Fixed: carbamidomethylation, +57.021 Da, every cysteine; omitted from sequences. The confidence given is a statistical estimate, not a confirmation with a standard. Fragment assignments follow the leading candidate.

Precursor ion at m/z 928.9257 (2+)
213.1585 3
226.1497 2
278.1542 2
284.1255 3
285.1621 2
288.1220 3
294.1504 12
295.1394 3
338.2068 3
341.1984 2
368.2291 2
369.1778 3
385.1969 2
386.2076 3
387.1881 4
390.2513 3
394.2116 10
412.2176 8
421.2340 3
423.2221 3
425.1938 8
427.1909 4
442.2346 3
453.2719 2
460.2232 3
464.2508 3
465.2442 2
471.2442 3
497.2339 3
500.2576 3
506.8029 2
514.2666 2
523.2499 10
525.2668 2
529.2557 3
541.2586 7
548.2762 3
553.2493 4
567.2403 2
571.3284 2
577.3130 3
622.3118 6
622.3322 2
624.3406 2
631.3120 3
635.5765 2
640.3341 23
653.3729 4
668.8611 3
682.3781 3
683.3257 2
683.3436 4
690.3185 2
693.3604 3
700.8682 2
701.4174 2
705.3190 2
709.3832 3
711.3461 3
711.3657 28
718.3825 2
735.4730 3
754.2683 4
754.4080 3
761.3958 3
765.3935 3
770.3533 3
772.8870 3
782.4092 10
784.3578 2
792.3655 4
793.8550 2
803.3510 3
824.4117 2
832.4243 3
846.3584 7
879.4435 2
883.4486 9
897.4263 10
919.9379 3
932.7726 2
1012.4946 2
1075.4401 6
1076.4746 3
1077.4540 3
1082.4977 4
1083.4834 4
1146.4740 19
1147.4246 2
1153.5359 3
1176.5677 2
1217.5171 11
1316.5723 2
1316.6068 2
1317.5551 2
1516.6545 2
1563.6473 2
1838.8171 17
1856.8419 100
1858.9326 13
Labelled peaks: 294.1504 = y(2) | 425.1938 = y(3) | 553.2493 = y(4) | 1075.4401 = y(8) | 1146.4740 = y(9) | 1217.5171 = y(10) | 1316.5723 = y(11) | 1516.6545 = y(13) | 412.2176 = b(5) | 541.2586 = b(6) | 640.3341 = b(7) | 711.3657 = b(8) | 782.4092 = b(9) | 883.4486 = b(10) | 1012.4946 = b(11) | 793.8550 = y(14)-NH3++ | 394.2116 = b(5)-H2O | 523.2499 = b(6)-H2O | 622.3118 = b(7)-H2O | 693.3604 = b(8)-H2O | 754.4080 = a(9) | 1856.8419 = precursor | 387.1881 = internal-VSAE
Suggested sequence: GPVSAEVAATEYEQMM[Oxidation]K
Match probability: 55%
Alternatives: GPVSAEVAATEYEQM[Oxidation]MK (prob. 45%)
Organism: Brucella abortus; Neutral mass: 1855.837 Da

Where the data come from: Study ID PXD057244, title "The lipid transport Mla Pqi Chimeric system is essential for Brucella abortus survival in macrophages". Taxonomy: Brucella abortus. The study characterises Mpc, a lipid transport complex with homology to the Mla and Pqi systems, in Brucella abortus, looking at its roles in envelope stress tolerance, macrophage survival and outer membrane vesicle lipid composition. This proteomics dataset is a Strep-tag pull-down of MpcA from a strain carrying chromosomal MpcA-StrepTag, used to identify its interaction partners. Cells lysed with DDM buffer and sonicated; avidin blocking; MpcA-StrepTag affinity purification on MagStrep XT beads; FASP tryptic digestion; LC-MS/MS on a timsTOF Pro. The sample: material: cell lysate; extract: Strep-tag affinity pull-down of MpcA (MagStrep XT beads). Proteolytic enzyme: trypsin. MS used: timsTOF Pro.